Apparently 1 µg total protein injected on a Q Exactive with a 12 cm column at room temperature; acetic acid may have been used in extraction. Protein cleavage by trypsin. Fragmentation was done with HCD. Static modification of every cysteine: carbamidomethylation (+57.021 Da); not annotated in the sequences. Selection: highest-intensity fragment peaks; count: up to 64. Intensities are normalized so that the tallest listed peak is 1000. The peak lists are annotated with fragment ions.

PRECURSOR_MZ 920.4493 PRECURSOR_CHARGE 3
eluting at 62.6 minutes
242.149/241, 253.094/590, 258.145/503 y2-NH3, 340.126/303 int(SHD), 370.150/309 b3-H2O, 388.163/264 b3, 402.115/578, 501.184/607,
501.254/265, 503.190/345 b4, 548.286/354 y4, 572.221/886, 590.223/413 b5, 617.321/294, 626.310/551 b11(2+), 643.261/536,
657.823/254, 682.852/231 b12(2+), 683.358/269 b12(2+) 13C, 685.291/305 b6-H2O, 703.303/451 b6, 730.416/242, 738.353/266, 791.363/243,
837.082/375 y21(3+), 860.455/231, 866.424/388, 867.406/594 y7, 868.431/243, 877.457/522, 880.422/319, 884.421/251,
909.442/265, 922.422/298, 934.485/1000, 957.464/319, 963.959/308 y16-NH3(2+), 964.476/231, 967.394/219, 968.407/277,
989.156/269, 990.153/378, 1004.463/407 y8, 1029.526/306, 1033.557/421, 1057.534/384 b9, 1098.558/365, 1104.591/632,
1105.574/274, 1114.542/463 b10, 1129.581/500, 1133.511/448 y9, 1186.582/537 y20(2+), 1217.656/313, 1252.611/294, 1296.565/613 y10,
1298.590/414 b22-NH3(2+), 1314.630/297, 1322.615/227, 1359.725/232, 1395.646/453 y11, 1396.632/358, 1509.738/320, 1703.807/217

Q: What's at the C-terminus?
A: Lysine, symbol K.

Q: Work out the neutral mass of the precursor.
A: Mass (neutral) 2758.326 Da, computed as (m/z − 1.00728) × 3.

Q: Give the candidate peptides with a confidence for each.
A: YSHDSIIQIGHLVYEHGFDCLQK
Match confidence: high
Also possible: none in contention